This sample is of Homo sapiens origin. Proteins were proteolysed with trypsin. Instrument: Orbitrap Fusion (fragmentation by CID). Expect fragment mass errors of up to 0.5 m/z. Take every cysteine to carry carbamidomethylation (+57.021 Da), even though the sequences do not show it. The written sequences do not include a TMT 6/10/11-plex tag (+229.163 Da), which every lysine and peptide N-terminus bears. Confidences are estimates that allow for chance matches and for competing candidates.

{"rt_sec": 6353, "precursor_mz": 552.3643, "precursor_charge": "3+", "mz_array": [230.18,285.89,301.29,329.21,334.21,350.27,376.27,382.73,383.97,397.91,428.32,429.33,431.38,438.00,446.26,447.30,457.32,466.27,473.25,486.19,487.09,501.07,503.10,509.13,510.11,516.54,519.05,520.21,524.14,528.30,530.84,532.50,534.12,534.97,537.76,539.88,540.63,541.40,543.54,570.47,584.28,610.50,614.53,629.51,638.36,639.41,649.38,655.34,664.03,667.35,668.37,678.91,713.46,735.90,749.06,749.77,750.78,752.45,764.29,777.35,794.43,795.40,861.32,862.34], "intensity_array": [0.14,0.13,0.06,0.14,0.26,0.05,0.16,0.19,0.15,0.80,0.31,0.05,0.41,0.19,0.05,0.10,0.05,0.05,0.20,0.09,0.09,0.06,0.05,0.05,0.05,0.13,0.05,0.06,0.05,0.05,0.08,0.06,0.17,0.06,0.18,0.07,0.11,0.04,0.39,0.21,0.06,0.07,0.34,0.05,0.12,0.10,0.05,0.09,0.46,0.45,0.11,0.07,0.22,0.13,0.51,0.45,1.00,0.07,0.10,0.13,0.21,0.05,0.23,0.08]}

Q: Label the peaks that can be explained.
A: 376.27: y1 +K, 473.25: y2 +P, 570.47: y3 +P, 285.89: y3^2, 667.35: y4 +P, 764.29: y5 +P, 382.73: y5^2, 861.32: y6 +P, 431.38: y6^2, 614.53: y9^2 +PLR, 664.03: y10^2 +V, 329.21: b1 +V, 428.32: b2 +V, 638.36: b4 +PL, 794.43: b5 +R, 397.91: b5^2, 446.26: b6^2 +P, 543.54: b8^2 +PP, 649.38: y4-H2O, 301.29: a1, 429.33: b2 isotope, 668.37: y4 isotope, 795.40: b5 isotope, 862.34: y6 isotope

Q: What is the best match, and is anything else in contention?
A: VVPLRPPPPPK - 99%

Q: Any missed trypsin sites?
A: No missed cleavages.